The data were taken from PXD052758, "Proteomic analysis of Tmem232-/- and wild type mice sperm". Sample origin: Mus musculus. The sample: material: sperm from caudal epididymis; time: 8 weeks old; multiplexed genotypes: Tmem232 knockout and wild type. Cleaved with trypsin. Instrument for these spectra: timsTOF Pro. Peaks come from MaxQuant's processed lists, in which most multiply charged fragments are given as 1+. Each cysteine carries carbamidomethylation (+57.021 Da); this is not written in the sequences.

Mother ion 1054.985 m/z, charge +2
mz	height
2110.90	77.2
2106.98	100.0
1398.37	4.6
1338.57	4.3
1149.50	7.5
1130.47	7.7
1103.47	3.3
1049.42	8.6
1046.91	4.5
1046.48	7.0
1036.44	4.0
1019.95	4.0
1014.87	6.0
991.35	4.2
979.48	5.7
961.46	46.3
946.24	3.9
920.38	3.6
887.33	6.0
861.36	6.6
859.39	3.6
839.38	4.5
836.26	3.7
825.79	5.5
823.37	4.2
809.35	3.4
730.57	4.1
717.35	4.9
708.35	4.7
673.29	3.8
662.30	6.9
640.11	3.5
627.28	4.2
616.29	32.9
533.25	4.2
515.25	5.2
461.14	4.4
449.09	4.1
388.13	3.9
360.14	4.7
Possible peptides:
1. SSISGTEEEEVPFTPDEQK, 90%
Mods: none | Chemical formula: C89H137N21O38 | Share of listed intensity explained: 33% | Backbone bonds with an ion: 8 of 18 | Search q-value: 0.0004 | Residues the ladder does not order: S1-G5, P12-F13, P15-K19
Peak labels:
- 616.29: y5
- 717.35: y6 +T
- 961.46: y8 +PF
- 839.38: y14 2+
- 533.25: b6
- 662.30: b7 +E
- 920.38: b9 +EE
- 1049.42: b10 +E
- 515.25: b6-H2O
- 1130.47: b11-H2O
- 1046.48: precursor-NH3 2+
- 360.14: int(TEE)
- 388.13: int(EEE)